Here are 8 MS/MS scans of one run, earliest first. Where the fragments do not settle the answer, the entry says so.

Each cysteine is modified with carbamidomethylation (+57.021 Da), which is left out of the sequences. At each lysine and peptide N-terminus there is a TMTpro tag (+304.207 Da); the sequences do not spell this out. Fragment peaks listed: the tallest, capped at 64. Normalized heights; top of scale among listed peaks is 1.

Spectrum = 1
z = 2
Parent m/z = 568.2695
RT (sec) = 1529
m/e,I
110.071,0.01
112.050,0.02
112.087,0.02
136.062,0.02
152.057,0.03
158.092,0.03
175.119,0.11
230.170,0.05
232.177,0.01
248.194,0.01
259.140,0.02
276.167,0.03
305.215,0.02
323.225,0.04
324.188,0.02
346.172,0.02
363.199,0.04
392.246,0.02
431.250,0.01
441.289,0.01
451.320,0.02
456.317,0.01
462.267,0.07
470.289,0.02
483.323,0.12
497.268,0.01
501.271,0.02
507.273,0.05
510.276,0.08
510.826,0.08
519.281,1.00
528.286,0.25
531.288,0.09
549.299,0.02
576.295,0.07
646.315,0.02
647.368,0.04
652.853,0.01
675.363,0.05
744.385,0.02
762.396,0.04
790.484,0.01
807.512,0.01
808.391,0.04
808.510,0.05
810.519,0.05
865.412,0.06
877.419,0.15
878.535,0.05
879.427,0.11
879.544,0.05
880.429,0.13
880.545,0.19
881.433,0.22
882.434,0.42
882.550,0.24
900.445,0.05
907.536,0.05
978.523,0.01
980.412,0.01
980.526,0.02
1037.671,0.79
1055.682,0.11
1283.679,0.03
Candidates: {"SDS[Phospho]VSTR": 0.98}
Fragment ions: 519.281 = prec-98^2; 175.119 = y1; 531.288 = y5-98; 576.295 = b3-98; 462.267 = y4; 675.363 = b4-98; 507.273 = b2; 363.199 = y3; 762.396 = b5-98; 276.167 = y2; 158.092 = y1-17; 305.215 = whole tag; 346.172 = y3-17; 259.140 = y2-17; 112.087 = imm(R-17); 392.246 = b1; 646.315 = y6-98

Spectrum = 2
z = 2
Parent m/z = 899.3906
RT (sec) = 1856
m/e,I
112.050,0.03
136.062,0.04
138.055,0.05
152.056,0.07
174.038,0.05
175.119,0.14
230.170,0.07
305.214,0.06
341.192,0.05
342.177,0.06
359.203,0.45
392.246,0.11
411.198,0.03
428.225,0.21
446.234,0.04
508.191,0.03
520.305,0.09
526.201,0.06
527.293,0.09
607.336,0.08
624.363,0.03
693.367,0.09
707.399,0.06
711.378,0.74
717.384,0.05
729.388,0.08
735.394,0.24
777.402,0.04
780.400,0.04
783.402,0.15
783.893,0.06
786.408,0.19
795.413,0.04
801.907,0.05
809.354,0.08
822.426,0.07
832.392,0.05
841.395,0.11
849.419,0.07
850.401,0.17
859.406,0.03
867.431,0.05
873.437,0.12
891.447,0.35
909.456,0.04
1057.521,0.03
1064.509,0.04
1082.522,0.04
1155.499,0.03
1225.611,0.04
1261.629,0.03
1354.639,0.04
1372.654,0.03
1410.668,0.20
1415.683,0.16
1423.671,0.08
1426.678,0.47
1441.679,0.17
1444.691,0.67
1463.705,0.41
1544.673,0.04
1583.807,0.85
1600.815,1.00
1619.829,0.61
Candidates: {"SQSQSS[Phospho]PSVS[Phospho]PSR": 0.98}
Fragment ions: 711.378 = y7-98; 359.203 = y3; 891.447 = b6-98; 735.394 = b4; 428.225 = y4-98; 850.401 = prec-98^2; 175.119 = y1; 392.246 = b1; 520.305 = b2; 527.293 = y5-98; 809.354 = y7; 607.336 = b3; 822.426 = b5; 305.214 = whole tag; 342.177 = y3-17; 526.201 = y4; 707.399 = a4; 717.384 = b4-18; 341.192 = y3-18; 508.191 = y4-18; 1155.499 = b8-18

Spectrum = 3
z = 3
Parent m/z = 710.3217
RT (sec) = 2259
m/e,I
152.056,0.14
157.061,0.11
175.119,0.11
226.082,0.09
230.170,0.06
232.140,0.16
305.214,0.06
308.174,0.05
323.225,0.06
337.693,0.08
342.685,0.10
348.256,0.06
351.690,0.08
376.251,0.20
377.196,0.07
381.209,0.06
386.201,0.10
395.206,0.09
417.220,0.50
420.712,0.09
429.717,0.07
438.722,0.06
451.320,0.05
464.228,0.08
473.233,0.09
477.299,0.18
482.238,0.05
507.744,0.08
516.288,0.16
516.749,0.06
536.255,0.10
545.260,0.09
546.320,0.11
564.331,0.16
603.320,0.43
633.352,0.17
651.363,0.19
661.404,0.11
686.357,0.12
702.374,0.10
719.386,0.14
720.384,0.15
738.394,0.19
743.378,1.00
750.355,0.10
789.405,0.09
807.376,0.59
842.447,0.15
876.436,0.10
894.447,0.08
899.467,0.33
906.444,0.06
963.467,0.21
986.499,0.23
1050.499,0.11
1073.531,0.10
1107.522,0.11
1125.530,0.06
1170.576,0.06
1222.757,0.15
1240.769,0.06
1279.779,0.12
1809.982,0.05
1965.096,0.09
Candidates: {"ATSSSSS[Phospho]SSGVGM[Oxidation]SVGQGR": 0.40, "ATSSSS[Phospho]SSSGVGM[Oxidation]SVGQGR": 0.35, "ATSSSSSS[Phospho]SGVGM[Oxidation]SVGQGR": 0.15}
Positional isomers that this scan does not fully resolve.
Fragment ions, assuming the first: 743.378 = y8-64; 807.376 = y8; 417.220 = y4; 603.320 = y6; 899.467 = y10-64; 986.499 = y11-64; 963.467 = y10; 376.251 = b1; 738.394 = b5; 651.363 = b4; 477.299 = b2; 633.352 = b4-18; 564.331 = b3; 516.288 = y5; 232.140 = y2; 842.447 = y9-64; 720.384 = b5-18; 686.357 = y7-64; 1050.499 = y11; 546.320 = b3-18; 175.119 = y1; 1073.531 = y12-64; 750.355 = y7; 473.233 = y10-18^2; 894.447 = b7-98; 305.214 = whole tag; 1125.530 = b10-98; 906.444 = y9; 516.749 = y11-18^2; 348.256 = a1; 482.238 = y10^2

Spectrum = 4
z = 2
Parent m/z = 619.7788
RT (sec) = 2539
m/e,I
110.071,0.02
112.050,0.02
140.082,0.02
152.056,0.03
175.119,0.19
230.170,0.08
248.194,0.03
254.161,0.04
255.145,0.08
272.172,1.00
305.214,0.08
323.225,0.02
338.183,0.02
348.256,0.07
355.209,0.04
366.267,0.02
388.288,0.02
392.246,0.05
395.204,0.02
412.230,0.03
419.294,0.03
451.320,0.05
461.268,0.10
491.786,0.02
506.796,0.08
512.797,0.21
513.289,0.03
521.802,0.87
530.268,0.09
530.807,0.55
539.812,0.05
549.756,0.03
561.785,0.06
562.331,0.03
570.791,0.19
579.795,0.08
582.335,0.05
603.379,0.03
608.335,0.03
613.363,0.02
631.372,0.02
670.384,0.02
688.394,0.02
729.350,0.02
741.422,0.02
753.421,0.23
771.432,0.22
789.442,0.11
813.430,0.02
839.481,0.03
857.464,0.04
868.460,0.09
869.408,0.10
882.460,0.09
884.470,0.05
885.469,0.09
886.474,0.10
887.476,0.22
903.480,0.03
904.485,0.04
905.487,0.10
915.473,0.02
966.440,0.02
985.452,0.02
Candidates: {"SS[Phospho]GLGT[Phospho]PR": 0.98}
Fragment ions: 272.172 = y2; 175.119 = y1; 570.791 = prec-98^2; 869.408 = b6-98; 461.268 = b2-98; 305.214 = whole tag; 255.145 = y2-17; 582.335 = y6-98; 392.246 = b1; 254.161 = y2-18; 355.209 = y3-98; 412.230 = y4-98; 729.350 = b4; 631.372 = b4-98; 688.394 = b5-98

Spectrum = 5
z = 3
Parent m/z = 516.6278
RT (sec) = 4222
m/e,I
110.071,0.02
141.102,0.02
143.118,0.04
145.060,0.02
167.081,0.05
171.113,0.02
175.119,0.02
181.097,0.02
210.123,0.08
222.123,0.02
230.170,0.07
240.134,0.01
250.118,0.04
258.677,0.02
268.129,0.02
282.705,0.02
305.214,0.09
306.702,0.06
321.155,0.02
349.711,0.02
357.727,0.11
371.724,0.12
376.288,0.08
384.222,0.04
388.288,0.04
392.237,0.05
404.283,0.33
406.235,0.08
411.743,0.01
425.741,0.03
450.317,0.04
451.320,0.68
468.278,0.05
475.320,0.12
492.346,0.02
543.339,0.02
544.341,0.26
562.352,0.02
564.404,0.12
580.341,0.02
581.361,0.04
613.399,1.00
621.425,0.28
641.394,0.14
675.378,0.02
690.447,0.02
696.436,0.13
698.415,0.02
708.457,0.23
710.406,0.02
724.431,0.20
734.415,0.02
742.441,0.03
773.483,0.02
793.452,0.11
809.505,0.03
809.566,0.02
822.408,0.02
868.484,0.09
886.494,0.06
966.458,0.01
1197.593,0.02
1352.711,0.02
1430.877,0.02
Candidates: {"VAS[Phospho]PTSGLK": 0.99}
Fragment ions: 451.320 = y1; 404.283 = b1; 621.425 = y3; 544.341 = b3-98; 708.457 = y4; 641.394 = b4-98; 475.320 = b2; 564.404 = y2; 305.214 = whole tag; 376.288 = a1; 886.494 = b7-98; 143.118 = GL-28 internal; 809.505 = y5; 742.441 = b5-98; 171.113 = GL internal; 690.447 = y4-18; 282.705 = y2^2; 822.408 = b5-18; 145.060 = SG internal; 966.458 = b7-18

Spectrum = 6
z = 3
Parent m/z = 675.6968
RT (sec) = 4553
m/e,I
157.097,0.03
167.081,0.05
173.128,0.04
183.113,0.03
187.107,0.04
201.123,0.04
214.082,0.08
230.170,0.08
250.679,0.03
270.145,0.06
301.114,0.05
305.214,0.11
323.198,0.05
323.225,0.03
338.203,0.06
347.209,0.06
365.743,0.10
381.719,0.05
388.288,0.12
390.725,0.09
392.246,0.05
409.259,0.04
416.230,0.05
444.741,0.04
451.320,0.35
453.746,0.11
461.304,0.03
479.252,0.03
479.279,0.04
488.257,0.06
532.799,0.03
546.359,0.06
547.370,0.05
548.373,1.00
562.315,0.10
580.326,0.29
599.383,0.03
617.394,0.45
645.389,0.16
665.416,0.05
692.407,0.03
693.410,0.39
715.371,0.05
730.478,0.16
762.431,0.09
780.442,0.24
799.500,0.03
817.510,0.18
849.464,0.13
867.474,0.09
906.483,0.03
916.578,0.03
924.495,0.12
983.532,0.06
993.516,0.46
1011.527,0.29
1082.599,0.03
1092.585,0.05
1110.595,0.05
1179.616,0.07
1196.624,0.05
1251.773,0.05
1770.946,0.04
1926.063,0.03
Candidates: {"SSTLSSGSVSLS[Phospho]PK": 0.99}
Fragment ions: 548.373 = y2; 993.516 = b8-18; 617.394 = y3-98; 693.410 = b4; 451.320 = y1; 580.326 = b3; 1011.527 = b8; 780.442 = b5; 817.510 = y5-98; 730.478 = y4-98; 849.464 = b6-18; 924.495 = b7; 305.214 = whole tag; 562.315 = b3-18; 365.743 = y4-98^2; 867.474 = b6; 762.431 = b5-18; 1179.616 = b10-18; 983.532 = a8; 1092.585 = b9-18; 665.416 = a4; 1110.595 = b9; 392.246 = b1; 715.371 = y3; 479.279 = b2; 173.128 = LS-28 internal; 201.123 = LS internal; 409.259 = y5-98^2; 187.107 = SV internal; 1082.599 = a9; 916.578 = y6-98; 183.113 = LS-18 internal; 906.483 = b7-18

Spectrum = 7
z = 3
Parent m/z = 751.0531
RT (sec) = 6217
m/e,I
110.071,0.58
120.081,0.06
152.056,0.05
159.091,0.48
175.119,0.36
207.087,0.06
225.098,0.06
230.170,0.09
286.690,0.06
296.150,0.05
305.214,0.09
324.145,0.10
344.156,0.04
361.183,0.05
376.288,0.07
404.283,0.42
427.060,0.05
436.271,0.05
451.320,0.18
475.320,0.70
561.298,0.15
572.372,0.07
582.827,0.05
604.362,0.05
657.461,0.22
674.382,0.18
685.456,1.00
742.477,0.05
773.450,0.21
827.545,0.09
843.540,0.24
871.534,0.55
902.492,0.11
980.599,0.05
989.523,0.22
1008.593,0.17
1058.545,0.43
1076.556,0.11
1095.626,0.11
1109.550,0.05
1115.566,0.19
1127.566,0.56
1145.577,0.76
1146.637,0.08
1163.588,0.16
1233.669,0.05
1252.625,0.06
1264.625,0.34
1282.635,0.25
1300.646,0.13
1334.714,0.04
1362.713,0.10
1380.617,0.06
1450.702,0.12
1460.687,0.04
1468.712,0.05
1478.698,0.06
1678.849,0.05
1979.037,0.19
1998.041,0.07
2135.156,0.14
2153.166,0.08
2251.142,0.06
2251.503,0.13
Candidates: {"VAPLWHSS[Phospho]SEVLSLADR": 0.95}
Fragment ions: 685.456 = b4; 1145.577 = y11-98; 475.320 = b2; 110.071 = imm(H); 871.534 = b5; 159.091 = imm(W); 1058.545 = y10-98; 404.283 = b1; 175.119 = y1; 1282.635 = y12-98; 843.540 = a5; 657.461 = a4; 989.523 = y9; 773.450 = y7; 1979.037 = b16-98; 674.382 = y6; 1008.593 = b6; 561.298 = y5; 1450.702 = a10; 1095.626 = b7; 902.492 = y8; 324.145 = WH internal; 305.214 = whole tag; 376.288 = a1; 572.372 = b3; 1380.617 = y12; 207.087 = HS-18 internal; 225.098 = HS internal; 2251.142 = prec; 1478.698 = b10; 361.183 = y3; 980.599 = a6; 1678.849 = y15-98; 582.827 = b8-98^2; 1468.712 = y13-98; 296.150 = WH-28 internal; 344.156 = y3-17; 1460.687 = b10-18

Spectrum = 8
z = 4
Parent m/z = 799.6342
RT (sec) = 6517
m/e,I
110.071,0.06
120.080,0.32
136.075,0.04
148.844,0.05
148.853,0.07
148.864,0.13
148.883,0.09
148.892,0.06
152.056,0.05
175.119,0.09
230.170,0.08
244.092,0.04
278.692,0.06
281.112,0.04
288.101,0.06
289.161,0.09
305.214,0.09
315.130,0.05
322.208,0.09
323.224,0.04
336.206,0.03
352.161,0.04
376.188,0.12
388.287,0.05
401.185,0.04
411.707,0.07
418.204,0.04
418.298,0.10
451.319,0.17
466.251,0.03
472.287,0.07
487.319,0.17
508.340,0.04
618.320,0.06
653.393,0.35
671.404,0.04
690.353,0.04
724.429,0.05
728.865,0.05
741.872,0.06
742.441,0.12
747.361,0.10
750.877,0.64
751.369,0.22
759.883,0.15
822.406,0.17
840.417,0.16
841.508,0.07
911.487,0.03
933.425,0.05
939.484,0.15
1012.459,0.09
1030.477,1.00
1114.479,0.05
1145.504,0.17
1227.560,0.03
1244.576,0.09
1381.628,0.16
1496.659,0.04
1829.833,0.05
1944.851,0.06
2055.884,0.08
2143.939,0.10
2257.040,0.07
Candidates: {"LS[Phospho]PSAVLAQDFSVDHVDPGEETVENR": 0.99}
Fragment ions: 1030.477 = y9; 120.080 = imm(F); 751.369 = b4-18; 822.406 = b5-18; 487.319 = b2-98; 1145.504 = y10; 840.417 = b5; 1381.628 = y12; 939.484 = b6; 742.441 = b5-98; 2143.939 = y19; 418.298 = b1; 747.361 = y6; 305.214 = whole tag; 1012.459 = y9-18; 175.119 = y1; 1244.576 = y11; 289.161 = y2; 2055.884 = y18-17; 2257.040 = y20; 841.508 = b6-98; 1944.851 = y17; 618.320 = y5; 110.071 = imm(H); 933.425 = y8; 1829.833 = y16; 315.130 = AQD internal; 352.161 = VDH internal; 1496.659 = y13; 418.204 = y3; 244.092 = QD internal; 671.404 = b4-98; 911.487 = a6

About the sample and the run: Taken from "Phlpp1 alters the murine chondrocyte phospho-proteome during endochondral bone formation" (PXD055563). Sample source (organism): Mus musculus. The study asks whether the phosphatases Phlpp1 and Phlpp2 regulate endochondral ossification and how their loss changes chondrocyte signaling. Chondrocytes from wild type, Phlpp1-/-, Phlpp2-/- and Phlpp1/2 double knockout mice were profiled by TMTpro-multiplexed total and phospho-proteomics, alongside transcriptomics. Experimental condition: material: chondrocytes; extract: phosphopeptide enriched (Fe-NTA); fraction: 03. Enzymatic digestion was performed using trypsin. Instrument used: Orbitrap Fusion Lumos.